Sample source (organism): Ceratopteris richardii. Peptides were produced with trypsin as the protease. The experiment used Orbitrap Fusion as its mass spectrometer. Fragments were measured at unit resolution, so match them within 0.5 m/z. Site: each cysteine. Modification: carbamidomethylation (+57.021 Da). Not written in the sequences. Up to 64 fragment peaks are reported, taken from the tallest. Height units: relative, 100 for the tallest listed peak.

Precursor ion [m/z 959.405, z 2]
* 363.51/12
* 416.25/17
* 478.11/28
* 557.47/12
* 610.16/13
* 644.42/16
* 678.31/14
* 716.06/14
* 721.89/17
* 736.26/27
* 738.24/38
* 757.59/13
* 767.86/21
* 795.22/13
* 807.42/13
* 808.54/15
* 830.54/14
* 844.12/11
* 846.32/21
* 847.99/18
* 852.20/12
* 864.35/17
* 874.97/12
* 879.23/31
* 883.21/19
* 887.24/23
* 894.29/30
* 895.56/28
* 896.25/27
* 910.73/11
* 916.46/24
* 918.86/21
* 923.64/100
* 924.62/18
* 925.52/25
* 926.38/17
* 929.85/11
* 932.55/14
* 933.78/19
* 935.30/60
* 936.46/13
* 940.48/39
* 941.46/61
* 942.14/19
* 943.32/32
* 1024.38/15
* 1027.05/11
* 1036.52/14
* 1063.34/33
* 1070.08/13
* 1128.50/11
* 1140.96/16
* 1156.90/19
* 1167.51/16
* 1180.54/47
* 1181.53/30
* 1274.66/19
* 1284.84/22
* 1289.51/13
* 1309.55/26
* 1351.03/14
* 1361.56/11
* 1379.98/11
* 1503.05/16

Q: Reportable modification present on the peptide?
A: Yes, list cyclisation to pyroglutamate on the N-terminus.

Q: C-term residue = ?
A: That is arginine (R).

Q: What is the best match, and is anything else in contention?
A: (-17.03)-QHGGDMEGSAASEFDLQR (prob. 99%)

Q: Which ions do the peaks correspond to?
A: 416.25 -> y3 | 678.31 -> y5 | 807.42 -> y6 | 894.29 -> y7 | 1036.52 -> y9 | 1180.54 -> y11 | 1309.55 -> y12 | 478.11 -> b5 | 738.24 -> b7 | 795.22 -> b8 | 1024.38 -> b11 | 864.35 -> b9-H2O | 935.30 -> b10-H2O | 936.46 -> b10-H2O 13C | 1181.53 -> y11 13C

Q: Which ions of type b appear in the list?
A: b5, b7, b8 and b11.

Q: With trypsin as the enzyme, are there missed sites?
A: No site was missed.